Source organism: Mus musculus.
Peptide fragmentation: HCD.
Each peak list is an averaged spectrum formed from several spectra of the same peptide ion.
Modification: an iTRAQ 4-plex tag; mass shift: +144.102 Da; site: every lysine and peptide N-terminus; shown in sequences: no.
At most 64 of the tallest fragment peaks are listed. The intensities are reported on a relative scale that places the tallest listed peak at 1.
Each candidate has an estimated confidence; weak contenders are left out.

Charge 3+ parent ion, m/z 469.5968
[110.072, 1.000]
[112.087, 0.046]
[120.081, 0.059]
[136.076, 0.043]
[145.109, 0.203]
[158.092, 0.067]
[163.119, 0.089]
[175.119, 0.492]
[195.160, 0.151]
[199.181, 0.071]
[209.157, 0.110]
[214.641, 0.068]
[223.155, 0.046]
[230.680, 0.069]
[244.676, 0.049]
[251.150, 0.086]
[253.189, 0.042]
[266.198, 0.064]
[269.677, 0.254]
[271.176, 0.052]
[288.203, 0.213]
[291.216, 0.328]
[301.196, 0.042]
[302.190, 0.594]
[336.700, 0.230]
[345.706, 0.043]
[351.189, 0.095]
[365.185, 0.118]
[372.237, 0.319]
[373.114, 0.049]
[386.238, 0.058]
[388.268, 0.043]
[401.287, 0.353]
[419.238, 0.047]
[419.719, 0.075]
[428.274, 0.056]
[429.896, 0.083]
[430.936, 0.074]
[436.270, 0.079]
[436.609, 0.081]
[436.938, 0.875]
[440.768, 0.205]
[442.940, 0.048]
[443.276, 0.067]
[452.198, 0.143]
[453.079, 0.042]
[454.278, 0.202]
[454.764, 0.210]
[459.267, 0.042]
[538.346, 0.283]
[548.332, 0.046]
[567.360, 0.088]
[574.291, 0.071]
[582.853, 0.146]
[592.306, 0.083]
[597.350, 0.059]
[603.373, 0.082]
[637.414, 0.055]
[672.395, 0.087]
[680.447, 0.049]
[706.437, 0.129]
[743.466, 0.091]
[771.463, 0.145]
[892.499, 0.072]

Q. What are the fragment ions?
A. y1 at 175.119; y2 at 288.203; y3 at 401.287; y4 at 538.346; y4++ at 269.677; y5 at 637.414; b1++ at 209.157; b2++ at 244.676; b3 at 603.373; b3++ at 302.190; y1-NH3 at 158.092; y2-NH3 at 271.176; y6-H3PO4 at 706.437; y8-H3PO4 at 892.499; b4-H3PO4 at 672.395; b4-H3PO4++ at 336.700; b5-H3PO4 at 771.463; b5-H3PO4++ at 386.238; b6-H3PO4++ at 454.764; p-H3PO4+++ at 436.938; internal-HL-CO at 223.155; internal-HL at 251.150; imm(H) at 110.072; imm(R-NH3) at 112.087; cleaved tag at 145.109

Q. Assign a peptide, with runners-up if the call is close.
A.
1. KADS(ph)VHLIR, near certain

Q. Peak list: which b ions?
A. b1, b2 and b3.

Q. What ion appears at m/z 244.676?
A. Peak at m/z 244.676, assigned b2++: the first 2 residues (KA), charge 2+.

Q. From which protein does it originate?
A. Junctional cadherin 5-associated protein (Jcad, Q5DTX6), residues 1220 to 1228.